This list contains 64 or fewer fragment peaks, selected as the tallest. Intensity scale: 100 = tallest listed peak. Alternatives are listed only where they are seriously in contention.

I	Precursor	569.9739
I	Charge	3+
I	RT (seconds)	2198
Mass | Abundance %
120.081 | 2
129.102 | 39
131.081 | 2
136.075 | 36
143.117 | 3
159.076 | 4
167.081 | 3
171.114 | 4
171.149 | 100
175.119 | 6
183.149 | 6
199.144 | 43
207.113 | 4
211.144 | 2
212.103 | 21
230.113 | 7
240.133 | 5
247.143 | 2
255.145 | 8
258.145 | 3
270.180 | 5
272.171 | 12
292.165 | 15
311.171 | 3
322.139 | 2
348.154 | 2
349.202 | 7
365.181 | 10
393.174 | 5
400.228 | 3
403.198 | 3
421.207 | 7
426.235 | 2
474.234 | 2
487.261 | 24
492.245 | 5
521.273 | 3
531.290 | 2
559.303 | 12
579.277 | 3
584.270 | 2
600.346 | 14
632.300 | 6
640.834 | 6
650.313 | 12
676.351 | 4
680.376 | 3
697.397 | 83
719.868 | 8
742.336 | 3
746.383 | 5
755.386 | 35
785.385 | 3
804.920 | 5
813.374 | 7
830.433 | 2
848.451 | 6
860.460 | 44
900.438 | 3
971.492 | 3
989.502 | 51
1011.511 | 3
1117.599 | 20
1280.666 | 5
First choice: VVASAYKEYPLSQPR
Estimated confidence: confident, 99%
Mods: none
Chemical formula: C78H122N20O23
Fragment assignments: 171.149 (a2), 697.397 (y6), 989.502 (y8), 860.460 (y7), 199.144 (b2), 136.075 (imm(Y)), 755.386 (y13^2+), 487.261 (y4), 212.103 (int ASA-H2O), 1117.599 (y9), 292.165 (y5-NH3^2+), 600.346 (y5), 272.171 (y2), 559.303 (y9^2+), 719.868 (y12^2+), 255.145 (y2-NH3), 349.202 (y6^2+), 421.207 (int YKE), 230.113 (int ASA), 175.119 (y1), 848.451 (b8), 640.834 (y10^2+), 183.149 (int PL-CO), 1280.666 (y10), 492.245 (int AYKE), 746.383 (y13-H2O^2+), 393.174 (int ASAY), 804.920 (y14^2+), 240.133 (int KE-H2O), 270.180 (b3), 159.076 (int AS), 171.114 (int VA), 676.351 (y11^2+), 400.228 (y3), 971.492 (y8-H2O), 403.198 (int YKE-H2O), 143.117 (int VA-CO), 258.145 (int KE), 680.376 (y6-NH3), 1011.511 (b9), 830.433 (b8-H2O), 131.081 (int AS-CO), 211.144 (int PL), 426.235 (int PLSQ), 584.270 (int YKEY), 322.139 (int SAY)

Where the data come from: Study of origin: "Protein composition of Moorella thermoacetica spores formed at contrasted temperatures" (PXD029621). Species: Moorella thermoacetica ATCC 39073. Sample conditions: strain: ATCC 39073; material: spores; treatment: sporulation at 55 °C; medium: meat liver agar; extract: total spore protein extract. The proteins were cleaved with trypsin. Fragmentation by HCD; spectra measured on Exactive Plus.